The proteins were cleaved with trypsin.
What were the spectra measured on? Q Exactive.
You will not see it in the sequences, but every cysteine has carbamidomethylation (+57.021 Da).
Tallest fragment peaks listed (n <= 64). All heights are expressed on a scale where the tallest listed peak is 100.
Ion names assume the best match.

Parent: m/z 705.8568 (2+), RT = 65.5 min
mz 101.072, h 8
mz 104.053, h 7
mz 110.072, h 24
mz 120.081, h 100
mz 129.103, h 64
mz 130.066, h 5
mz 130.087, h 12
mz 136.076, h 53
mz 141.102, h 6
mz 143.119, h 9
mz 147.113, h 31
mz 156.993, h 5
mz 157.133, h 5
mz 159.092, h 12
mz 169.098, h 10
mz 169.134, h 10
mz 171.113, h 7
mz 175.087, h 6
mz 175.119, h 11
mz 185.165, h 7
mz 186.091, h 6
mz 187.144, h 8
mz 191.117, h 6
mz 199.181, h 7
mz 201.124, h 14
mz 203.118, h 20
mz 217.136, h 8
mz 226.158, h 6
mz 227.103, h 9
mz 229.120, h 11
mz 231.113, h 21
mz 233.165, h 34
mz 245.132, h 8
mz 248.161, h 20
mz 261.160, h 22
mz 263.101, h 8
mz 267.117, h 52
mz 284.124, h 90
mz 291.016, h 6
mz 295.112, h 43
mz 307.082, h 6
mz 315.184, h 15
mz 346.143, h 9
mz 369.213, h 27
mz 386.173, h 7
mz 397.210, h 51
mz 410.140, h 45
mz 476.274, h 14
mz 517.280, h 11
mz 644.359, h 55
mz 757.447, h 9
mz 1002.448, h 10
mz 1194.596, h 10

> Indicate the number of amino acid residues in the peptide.
12 amino acid residues.

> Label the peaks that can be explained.
147.113 = y1+ +K, 248.161 = y2+ +T, 476.274 = y4+ +DI, 644.359 = y6+ +PA, 757.447 = y7+ +L, 295.112 = b2+ +M(ox)F, 410.140 = b3+ +D, 129.103 = y1-H2O+, 130.087 = y1-NH3+, 231.113 = b2-CH4SO+, 346.143 = b3-CH4SO+, 267.117 = a2+, 284.124 = PAD internal, 397.210 = LPAD internal, 104.053 = imm(M), 120.081 = imm(F)

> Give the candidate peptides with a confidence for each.
M(ox)FDIMLPADITK
Confidence: 99%

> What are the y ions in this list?
y1, y2, y4, y6 and y7.

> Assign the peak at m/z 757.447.
At m/z 757.447 the ion is y7+, which denotes the last 7 residues (LPADITK), charge 1+.

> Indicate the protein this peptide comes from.
Pyridine nucleotide-disulfide oxidoreductase (FUT82_17000, A0A0B7GSM5, Treponema phagedenis), residues 713 to 724.

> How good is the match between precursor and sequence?
The m/z should be 705.8540 in theory, so the error is +4.0 ppm.